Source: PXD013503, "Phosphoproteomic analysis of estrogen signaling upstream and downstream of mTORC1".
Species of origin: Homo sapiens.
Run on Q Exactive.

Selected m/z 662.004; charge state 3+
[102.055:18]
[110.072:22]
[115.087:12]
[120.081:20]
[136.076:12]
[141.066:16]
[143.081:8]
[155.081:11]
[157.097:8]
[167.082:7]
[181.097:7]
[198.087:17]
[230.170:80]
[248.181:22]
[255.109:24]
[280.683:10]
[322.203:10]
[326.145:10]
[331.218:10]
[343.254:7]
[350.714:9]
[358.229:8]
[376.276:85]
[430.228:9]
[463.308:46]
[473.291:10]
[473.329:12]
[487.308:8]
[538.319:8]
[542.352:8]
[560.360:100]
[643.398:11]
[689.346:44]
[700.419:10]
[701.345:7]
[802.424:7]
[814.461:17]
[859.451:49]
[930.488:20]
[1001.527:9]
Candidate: no confident match
Measured neutral mass: 1982.990 Da